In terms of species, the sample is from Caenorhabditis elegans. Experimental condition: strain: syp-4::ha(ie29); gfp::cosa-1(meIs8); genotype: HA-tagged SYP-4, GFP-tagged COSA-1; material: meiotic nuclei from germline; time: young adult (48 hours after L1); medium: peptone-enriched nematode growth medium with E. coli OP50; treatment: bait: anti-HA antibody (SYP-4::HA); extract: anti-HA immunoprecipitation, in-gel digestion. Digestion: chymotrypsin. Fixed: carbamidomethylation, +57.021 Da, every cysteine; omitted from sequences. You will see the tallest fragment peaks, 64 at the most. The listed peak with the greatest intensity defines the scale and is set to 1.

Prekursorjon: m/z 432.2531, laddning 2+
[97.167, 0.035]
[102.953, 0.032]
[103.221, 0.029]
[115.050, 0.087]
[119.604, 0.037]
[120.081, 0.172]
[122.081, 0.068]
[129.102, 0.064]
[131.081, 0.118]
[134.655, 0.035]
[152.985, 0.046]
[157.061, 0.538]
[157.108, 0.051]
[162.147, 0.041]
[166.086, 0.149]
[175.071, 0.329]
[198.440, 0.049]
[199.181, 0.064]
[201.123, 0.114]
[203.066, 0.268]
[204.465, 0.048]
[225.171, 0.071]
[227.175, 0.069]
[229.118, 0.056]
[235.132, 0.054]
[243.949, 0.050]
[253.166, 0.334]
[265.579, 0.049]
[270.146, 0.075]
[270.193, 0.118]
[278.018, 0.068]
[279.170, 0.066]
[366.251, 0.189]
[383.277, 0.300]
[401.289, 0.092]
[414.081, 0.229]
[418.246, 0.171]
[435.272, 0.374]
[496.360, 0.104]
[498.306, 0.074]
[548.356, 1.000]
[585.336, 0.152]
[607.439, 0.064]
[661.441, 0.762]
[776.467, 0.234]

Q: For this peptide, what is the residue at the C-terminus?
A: Residue: phenylalanine (F).

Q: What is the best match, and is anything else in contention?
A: SDLLRIF
Confidence: 99%
Other candidates: none

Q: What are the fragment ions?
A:
mz,ion
166.086,y1
279.170,y2
435.272,y3
548.356,y4
661.441,y5
776.467,y6
203.066,b2
585.336,b5
418.246,y3-NH3
175.071,a2
199.181,internal LL-CO
201.123,internal DL-CO
227.175,internal LL
229.118,internal DL
270.193,internal LR
383.277,internal LLR
496.360,internal LLRI
498.306,internal DLLR
120.081,imm(F)

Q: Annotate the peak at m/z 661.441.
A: At m/z 661.441 the ion is y5, which denotes the last 5 residues (LLRIF), charge 1+.

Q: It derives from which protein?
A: Serine/threonine-protein phosphatase PP1-gamma (gsp-3, O02658), residues 68 to 74; it is shared, with other genes numbering 5.

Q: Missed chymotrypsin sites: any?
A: 2; cleavage was missed after L3 and L4.